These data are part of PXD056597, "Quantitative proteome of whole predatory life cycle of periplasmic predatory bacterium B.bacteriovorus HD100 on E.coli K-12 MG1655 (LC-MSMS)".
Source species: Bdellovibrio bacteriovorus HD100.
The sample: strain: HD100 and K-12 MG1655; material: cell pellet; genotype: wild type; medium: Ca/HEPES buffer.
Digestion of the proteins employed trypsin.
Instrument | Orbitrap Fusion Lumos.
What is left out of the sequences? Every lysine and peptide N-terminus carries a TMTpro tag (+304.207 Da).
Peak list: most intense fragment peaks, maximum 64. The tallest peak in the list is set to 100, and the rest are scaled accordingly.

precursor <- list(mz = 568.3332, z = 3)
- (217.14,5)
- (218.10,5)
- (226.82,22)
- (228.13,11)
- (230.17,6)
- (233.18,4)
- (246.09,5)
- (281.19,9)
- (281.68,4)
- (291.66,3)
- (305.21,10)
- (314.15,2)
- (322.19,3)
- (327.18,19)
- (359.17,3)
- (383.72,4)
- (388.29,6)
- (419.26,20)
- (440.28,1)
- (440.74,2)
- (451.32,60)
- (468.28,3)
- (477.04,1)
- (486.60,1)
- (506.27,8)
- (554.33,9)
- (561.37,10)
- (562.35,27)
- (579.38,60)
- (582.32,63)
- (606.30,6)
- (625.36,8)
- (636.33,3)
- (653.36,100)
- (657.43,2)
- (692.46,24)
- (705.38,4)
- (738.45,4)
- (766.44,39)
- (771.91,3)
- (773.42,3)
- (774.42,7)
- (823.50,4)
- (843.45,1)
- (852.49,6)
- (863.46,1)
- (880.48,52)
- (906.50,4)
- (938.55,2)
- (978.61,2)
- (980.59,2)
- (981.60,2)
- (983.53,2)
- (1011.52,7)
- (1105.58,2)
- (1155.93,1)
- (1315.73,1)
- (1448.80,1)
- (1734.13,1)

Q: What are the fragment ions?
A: y1 at 451.32, y2 at 579.38, y3 at 692.46, y4 at 823.50, b1 at 419.26, b2 at 582.32, b3 at 653.36, b4 at 766.44, b5 at 880.48, b6 at 1011.52, y2-18 at 561.37, y2-17 at 562.35, y2-17^2+ at 281.68, b3-17 at 636.33, b5-17 at 863.46, a2 at 554.33, a3 at 625.36, a4 at 738.45, a5 at 852.49, a6 at 983.53, internal-NM-28 at 218.10, internal-IN at 228.13, internal-NM at 246.09, internal-INM at 359.17, intact tag at 305.21

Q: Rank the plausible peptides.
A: NYAINMLQK 0.99

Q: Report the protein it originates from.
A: Putative membrane protein (Bd2150, Q6ML68), residues 110 to 118.

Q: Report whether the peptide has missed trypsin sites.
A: Count: 0.

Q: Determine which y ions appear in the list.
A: y1, y2, y3 and y4.